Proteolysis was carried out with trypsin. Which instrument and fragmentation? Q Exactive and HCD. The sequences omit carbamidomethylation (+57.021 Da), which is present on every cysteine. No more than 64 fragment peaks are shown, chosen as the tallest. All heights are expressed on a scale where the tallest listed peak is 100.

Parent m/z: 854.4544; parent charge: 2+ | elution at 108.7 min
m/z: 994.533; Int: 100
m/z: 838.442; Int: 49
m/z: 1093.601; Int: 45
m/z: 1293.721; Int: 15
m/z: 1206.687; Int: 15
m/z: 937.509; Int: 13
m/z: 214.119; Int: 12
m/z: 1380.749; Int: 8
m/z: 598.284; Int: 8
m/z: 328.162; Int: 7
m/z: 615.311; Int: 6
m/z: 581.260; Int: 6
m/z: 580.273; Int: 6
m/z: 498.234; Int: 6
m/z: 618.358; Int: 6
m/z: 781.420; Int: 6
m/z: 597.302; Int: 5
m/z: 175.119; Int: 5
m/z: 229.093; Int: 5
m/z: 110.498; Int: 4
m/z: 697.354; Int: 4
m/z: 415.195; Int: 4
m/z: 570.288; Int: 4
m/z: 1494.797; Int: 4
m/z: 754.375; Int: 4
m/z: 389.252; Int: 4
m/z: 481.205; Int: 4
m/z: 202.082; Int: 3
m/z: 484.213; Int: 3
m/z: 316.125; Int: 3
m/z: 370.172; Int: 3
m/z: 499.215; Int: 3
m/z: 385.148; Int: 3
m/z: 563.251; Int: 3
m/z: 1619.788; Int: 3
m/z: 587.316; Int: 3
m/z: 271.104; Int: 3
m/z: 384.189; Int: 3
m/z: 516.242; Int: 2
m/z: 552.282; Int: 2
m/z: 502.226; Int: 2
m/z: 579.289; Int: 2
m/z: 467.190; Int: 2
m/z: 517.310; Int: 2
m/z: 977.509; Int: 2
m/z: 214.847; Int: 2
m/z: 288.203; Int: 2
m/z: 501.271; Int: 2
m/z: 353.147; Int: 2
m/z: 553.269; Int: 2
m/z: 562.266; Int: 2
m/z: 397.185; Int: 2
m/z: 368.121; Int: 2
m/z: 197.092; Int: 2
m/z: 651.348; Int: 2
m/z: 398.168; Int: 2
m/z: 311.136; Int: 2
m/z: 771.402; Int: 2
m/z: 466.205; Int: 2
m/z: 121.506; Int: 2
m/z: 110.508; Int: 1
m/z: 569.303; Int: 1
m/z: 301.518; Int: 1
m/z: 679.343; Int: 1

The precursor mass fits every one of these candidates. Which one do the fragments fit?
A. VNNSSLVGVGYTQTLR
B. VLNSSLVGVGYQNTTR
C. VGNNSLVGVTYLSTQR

It is A, VNNSSLVGVGYTQTLR. Per candidate, the matched b and y ions number 20 for A, 2 for B and 1 for C.

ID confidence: almost certain
Peaks accounted for:
| m/z | ion |
|---|---|
| 175.119 | y1 |
| 197.092 | b2-NH3 |
| 202.082 | int(NS) |
| 214.119 | b2 |
| 229.093 | int(NN) |
| 288.203 | y2 |
| 311.136 | b3-NH3 |
| 316.125 | int(NNS) |
| 328.162 | b3 |
| 389.252 | y3 |
| 397.185 | b4-H2O |
| 398.168 | b4-NH3 |
| 415.195 | b4 |
| 484.213 | b5-H2O |
| 502.226 | b5 |
| 517.310 | y4 |
| 587.316 | a6 |
| 597.302 | b6-H2O |
| 598.284 | b6-NH3 |
| 615.311 | b6 |
| 618.358 | y5 |
| 697.354 | b7-NH3 |
| 754.375 | b8-NH3 |
| 771.402 | b8 |
| 781.420 | y6 |
| 838.442 | y7 |
| 937.509 | y8 |
| 977.509 | y9-NH3 |
| 994.533 | y9 |
| 1093.601 | y10 |
| 1206.687 | y11 |
| 1293.721 | y12 |
| 1380.749 | y13 |
| 1494.797 | y14 |